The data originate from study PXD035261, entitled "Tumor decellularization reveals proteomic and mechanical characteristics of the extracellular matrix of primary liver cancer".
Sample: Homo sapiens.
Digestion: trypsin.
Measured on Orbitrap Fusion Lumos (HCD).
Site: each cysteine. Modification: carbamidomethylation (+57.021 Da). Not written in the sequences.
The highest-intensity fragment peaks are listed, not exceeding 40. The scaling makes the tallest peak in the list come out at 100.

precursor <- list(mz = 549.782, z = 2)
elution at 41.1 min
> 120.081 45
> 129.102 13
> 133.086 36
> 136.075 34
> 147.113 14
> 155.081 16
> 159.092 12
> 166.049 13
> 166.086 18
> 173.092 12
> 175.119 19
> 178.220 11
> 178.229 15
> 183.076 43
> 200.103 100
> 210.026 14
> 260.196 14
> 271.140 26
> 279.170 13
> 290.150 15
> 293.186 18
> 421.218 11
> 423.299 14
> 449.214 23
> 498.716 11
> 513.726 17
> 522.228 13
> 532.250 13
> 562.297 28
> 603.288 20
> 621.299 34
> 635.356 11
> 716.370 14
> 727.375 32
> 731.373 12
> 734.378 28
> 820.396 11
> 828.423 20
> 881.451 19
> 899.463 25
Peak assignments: y1 at 166.086, y2 at 279.170, y6 at 727.375, y7 at 828.423, y8 at 899.463, b2 at 200.103, b3 at 271.140, b8 at 820.396, y8-H2O at 881.451, b2-NH3 at 183.076, int. AT-H2O at 155.081, int. AT at 173.092, int. PDHV at 449.214, int. PDHVL at 562.297, imm(F) at 120.081
Suggested sequence: AQATPDHVLF (secure)
Chemical formula: C50H75N13O15; Intensity explained: 50%; Backbone bonds with an ion: 5 of 9; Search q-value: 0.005; Source protein: Disco-interacting protein 2 homolog B (DIP2B, Q9P265); Taxon: Homo sapiens